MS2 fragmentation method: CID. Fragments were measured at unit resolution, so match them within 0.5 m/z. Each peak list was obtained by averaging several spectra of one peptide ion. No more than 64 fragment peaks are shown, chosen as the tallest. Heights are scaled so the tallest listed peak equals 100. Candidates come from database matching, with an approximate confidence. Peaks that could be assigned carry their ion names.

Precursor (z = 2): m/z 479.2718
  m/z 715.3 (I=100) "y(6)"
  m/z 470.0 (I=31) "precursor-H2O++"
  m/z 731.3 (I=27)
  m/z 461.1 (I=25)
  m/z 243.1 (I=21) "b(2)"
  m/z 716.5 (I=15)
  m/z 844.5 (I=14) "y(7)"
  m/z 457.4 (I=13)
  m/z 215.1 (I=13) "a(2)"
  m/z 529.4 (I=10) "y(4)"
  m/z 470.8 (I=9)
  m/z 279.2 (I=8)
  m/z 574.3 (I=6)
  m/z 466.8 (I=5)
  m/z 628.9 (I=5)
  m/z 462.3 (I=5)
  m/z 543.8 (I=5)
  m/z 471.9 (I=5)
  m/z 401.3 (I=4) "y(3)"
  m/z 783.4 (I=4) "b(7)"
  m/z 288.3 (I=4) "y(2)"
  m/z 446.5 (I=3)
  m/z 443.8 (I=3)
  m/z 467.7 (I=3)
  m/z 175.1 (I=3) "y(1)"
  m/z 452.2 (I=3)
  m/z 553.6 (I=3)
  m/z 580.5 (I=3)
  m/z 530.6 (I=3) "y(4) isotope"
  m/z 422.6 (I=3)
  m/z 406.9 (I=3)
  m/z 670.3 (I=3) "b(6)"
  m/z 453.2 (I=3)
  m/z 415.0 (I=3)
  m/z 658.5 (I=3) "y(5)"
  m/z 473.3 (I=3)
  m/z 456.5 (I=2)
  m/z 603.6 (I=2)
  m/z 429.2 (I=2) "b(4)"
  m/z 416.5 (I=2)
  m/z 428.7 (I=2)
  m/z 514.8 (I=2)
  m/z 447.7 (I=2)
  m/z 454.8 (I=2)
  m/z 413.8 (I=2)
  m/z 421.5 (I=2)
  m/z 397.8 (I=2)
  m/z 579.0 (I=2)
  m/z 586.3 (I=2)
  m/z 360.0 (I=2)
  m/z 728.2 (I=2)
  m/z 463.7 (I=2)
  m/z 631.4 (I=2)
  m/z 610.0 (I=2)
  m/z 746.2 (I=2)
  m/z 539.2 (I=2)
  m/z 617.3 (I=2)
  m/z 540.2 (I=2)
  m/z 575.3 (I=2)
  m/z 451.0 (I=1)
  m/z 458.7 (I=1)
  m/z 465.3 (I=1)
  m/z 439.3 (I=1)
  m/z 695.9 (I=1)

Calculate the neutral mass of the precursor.
956.529 Da, which is the difference m/z − 1.00728 multiplied by 2.

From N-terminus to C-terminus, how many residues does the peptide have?
Residues: 8.

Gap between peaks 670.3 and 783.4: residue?
That is a gap of 113.1, so it matches leucine or isoleucine (L/I) (residue mass 113.1).

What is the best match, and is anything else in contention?
IEGEQILR
Reliability: 0.99
Other contenders: nothing close